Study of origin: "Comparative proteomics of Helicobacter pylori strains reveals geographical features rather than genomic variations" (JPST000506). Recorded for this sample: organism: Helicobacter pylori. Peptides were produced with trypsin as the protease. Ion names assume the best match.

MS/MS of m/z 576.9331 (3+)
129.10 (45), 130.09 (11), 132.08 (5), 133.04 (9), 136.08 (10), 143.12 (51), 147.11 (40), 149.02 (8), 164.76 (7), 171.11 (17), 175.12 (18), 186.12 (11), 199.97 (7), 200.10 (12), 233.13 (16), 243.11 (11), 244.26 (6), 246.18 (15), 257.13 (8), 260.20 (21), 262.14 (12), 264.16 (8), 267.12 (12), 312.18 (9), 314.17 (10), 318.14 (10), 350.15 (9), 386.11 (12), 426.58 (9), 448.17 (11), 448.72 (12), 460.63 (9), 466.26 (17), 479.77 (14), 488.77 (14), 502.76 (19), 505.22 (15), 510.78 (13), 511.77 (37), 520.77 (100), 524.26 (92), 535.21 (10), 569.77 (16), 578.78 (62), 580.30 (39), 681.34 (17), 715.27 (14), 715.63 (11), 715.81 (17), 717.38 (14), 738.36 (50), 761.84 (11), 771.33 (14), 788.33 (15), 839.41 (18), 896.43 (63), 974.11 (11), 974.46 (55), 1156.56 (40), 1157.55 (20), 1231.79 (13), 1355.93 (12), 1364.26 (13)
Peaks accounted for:
mz,ion
175.12,y1 +R
312.18,y2 +H
466.26,y4 +PG
262.14,y5^2 +G
580.30,y6 +G
681.34,y7 +T
738.36,y8 +G
839.41,y9 +T
896.43,y10 +G
448.72,y10^2
1156.56,y12 +PY
578.78,y12^2
715.81,y15^2 +GGC[Carbamidomethyl]
171.11,b2 +VA
569.77,y12-18^2
771.33,y16-17^2
143.12,a2
243.11,internal QGG
257.13,internal AQG
133.04,immonium C(cam)
136.08,immonium Y
Call: VAQGGC[Carbamidomethyl]PYGTGTGGPGHR (99%)
PTMs: carbamidomethylation on C6
Calculated mass: 1727.7798 Da
Matched intensity: 39%
Bond coverage: 12 of 17
Protein match: Peptidyl-prolyl cis-trans isomerase (ppiA, O25982)
Location: 68-85
Precursor neutral mass: 1727.777 Da
Specificity: one end was not made by the enzyme
Stretches of unproven order: V1-A2, G4-C6, P7-Y8, P15-G16